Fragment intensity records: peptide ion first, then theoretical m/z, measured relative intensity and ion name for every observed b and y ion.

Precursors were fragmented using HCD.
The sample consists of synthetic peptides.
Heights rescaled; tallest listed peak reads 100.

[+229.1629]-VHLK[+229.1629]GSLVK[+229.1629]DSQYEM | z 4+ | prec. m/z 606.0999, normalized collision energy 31
150.058	20	y1
279.101	4	y2
312.885	2	b4+++
329.239	5	b1
360.903	3	b6+++
398.597	3	b7+++
431.620	3	b8+++
442.164	2	y3
468.823	2	b4++
497.334	1	b5++
540.850	4	b6++
550.706	14	b9+++
589.048	26	b10+++
618.059	22	b11+++
660.745	100	b12+++
715.100	47	b13+++
758.114	39	b14+++

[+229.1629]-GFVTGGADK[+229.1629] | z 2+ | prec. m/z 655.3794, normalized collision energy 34
287.192	20	b1
376.276	100	y1
434.260	45	b2
491.303	9	y2
533.328	42	b3
562.340	6	y3
619.361	11	y4
634.376	23	b4
676.383	30	y5
691.398	9	b5
748.419	5	b6
777.430	38	y6
819.456	6	b7
876.499	16	y7
934.483	40	b8
1023.567	7	y8

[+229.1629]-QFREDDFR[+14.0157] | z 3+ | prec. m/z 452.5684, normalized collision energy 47
120.081	100	imm F
189.135	42	y1
331.203	4	b3++
336.203	87	y2
358.229	38	b1
395.724	1	b4++
451.230	7	y3
453.238	6	b5++
505.297	8	b2
510.751	3	b6++
566.257	3	y4
695.299	3	y5

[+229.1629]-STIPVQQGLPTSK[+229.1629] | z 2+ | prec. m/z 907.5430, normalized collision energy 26
317.202	4	b1
376.276	12	y1
418.250	22	b2
463.308	9	y2
531.334	100	b3
564.355	1	y3
628.387	3	b4
642.380	13	y10++
661.408	73	y4
698.922	3	y11++
727.455	14	b5
774.492	5	y5
831.514	20	y6
855.514	11	b6
959.572	13	y7
983.572	12	b7
1040.594	7	b8
1087.631	12	y8
1153.678	34	b9
1186.699	2	y9
1283.752	94	y10
1351.778	2	b11
1396.836	4	y11
1438.810	2	b12
1497.884	3	y12

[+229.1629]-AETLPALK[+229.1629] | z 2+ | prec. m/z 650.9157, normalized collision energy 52
301.207	54	b1
376.276	34	y1
430.250	100	b2
489.360	16	y2
531.298	62	b3
560.397	9	y3
644.382	12	b4
657.450	19	y4
741.434	4	b5
770.534	2	y5

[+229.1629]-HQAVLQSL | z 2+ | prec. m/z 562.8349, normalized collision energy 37
132.102	21	y1
219.134	28	y2
333.200	87	b4++
347.193	4	y3
367.229	26	b1
389.742	13	b5++
453.772	4	b6++
495.288	29	b2
497.288	1	b7++
566.325	91	b3
665.393	100	b4
778.477	44	b5
906.536	7	b6

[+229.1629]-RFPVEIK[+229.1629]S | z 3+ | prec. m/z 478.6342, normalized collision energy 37
106.050	4	y1
193.639	36	b1++
267.173	4	b2++
315.700	10	b3++
365.234	11	b4++
386.271	26	b1
429.755	51	b5++
463.308	100	y2
486.297	10	b6++
533.340	5	b2
576.392	60	y3
705.434	68	y4
729.461	7	b4
804.503	11	y5
858.503	37	b5
901.556	20	y6
971.588	16	b6
1048.624	7	y7

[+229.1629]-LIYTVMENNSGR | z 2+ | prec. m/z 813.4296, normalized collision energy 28
175.119	14	y1
319.172	6	y3
343.254	100	b1
456.338	80	b2
547.258	32	y5
619.402	33	b3
676.301	11	y6
720.449	22	b4
819.518	31	b5
906.410	21	y8
950.558	23	b6
1007.457	34	y9
1079.601	27	b7
1170.521	75	y10
1193.644	8	b8
1283.605	64	y11
1451.740	9	b11